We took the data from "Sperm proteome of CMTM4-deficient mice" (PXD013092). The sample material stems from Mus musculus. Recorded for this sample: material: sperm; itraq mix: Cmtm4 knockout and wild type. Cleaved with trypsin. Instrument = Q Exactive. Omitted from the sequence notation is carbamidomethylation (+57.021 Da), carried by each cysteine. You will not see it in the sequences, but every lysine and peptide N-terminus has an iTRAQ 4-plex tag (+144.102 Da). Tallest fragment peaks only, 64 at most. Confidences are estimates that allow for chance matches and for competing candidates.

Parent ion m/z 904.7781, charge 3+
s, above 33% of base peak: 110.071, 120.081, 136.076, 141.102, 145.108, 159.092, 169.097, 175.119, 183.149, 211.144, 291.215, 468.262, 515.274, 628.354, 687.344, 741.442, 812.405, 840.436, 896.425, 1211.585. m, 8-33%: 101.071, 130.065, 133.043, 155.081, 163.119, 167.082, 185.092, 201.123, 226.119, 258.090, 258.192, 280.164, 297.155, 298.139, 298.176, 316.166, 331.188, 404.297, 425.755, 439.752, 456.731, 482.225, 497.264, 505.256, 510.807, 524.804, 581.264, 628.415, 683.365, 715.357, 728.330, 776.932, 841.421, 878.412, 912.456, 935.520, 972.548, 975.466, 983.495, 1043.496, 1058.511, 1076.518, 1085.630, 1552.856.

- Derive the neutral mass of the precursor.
  Multiplying (m/z − 1.00728) by 3 gives a neutral mass of 2711.312 Da.

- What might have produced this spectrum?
  WPSPAEYTPLSQPAFPAFSFGDR - 0.99

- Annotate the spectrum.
  136.08 → imm. Y
896.43 → y8
1211.59 → y11
120.08 → imm. F
175.12 → y1
812.41 → b6
145.11 → whole tag
159.09 → imm. W
515.27 → b3
878.41 → y8-H2O
331.19 → b1
280.16 → internal-PLS-H2O
975.47 → b7
316.17 → internal-PAF
683.37 → b5
1076.52 → b8
482.23 → internal-PSPAE
1058.51 → b8-H2O
298.14 → internal-PAE
1043.50 → y9
728.33 → y6
298.18 → internal-PLS
581.26 → y5
101.07 → imm. Q
497.26 → b3-H2O
297.16 → internal-QPA

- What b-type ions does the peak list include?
  b1, b3, b5, b6, b7 and b8.

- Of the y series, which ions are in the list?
  y1, y5, y6, y8, y9 and y11.